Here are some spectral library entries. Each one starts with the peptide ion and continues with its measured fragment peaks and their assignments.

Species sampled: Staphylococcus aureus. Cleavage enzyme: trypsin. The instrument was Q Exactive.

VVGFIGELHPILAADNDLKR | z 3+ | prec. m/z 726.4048
120.08 8 immonium F
129.10 4
171.15 51 a2
175.12 7 y1
177.10 6 internal-GF-CO
183.15 4 internal-PI-CO
199.14 27 b2
205.10 3 internal-GF
211.14 3 internal-PI
233.16 3
235.12 3 internal-HP
251.15 4 internal-LH
256.17 15 b3
300.15 3 internal-IGE
301.19 3
304.17 7 internal-VGF
318.18 5 internal-GFI
375.24 12 a4
389.25 5
403.23 6 b4
409.22 7
416.30 11 y3
417.25 4 internal-VGFI
437.21 8 internal-GELH
473.24 2
476.25 3
488.32 2
504.24 5
522.30 6
550.30 10
589.34 3
592.66 2
617.33 4
638.32 2
640.81 2
645.37 13 y5
697.36 2
709.37 3
754.39 21
760.39 3 y6
902.47 13 y8
964.53 3
1015.55 11 y9
1128.64 4 y10
1164.26 2
1207.68 2 y11-H2O
1208.67 4 y11-NH3
1225.69 100 y11
1334.72 3
1344.74 10 y12-H2O
1362.75 10 y12
1362.76 11
1451.78 10
1475.83 4 y13
1604.87 3 y14
1628.53 2
1661.89 47 y15
1661.91 3
1761.01 2
1774.98 31 y16
1922.05 6 y17
1962.06 6 y18-NH3
1979.07 77 y18
2078.13 8 y19
Match confidence: 0.99

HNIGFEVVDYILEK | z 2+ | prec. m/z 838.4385
122.08 7
129.10 9 y1-H2O
136.08 20 immonium Y
141.14 4
147.11 9 y1
163.97 5
173.21 5
200.14 9 internal-NI-CO
200.44 4
207.09 13
228.13 5 internal-NI
235.08 20 b2-NH3
252.11 100 b2
258.14 16 y2-H2O
260.10 5
276.15 23 y2
295.80 5
318.55 5
334.14 6 internal-GFE
347.18 46 b3-H2O
358.52 5
358.96 5
365.19 29 b3
389.24 28 y3
422.21 8 b4
429.21 7
448.73 10 b8 2+
453.22 6
502.32 11 y4
506.25 18 b9 2+
569.28 15 b5
587.78 7 b10 2+
604.33 7
610.34 6
642.22 6
665.38 44 y5
698.32 23 b6
767.36 7
773.37 6
780.41 25 y6
797.39 33 b7
810.36 10
879.48 22 y7
896.46 12 b8
913.41 7
923.45 10
978.55 18 y8
1011.49 70 b9
1036.54 11
1107.59 26 y9
1112.44 8
1115.55 9
1146.56 10 a10
1174.55 51 b10
1188.68 10
1254.66 21 y10
1287.62 30 b11
1304.30 8
1311.68 69 y11
1400.71 14 b12
1424.76 58 y12
1538.80 41 y13
1549.78 15
1657.85 20
Match confidence: 0.99

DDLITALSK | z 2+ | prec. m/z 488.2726
120.08 16
122.08 18
126.05 8
143.12 36
157.13 24
159.09 12
159.11 6
171.08 8
171.11 19
171.15 6
173.09 7
175.12 15
183.11 6
185.06 17
197.10 8
199.07 7
199.18 7
201.12 9 y4-NH3 2+
203.07 12 a2
207.09 6
223.16 9
225.10 51
228.13 13
231.06 16 b2
234.14 19 y2
262.12 5
268.17 7
286.18 10
298.14 9
306.16 12
312.17 13
316.15 6 a3
319.20 7
324.17 19
329.19 30
338.18 11
344.15 14 b3
347.23 9 y3
375.24 12
386.21 9
411.22 6
418.26 16 y4
430.24 43
503.32 6
514.27 6
519.31 69 y5
522.30 23
523.27 29
559.30 7
572.81 12
577.31 54
604.37 15
632.40 60 y6
651.34 6
691.35 82
708.37 100
745.48 21 y7
787.41 9
790.45 21
804.43 40
815.41 7
821.45 75
958.51 21
958.51 9
Match confidence: 0.95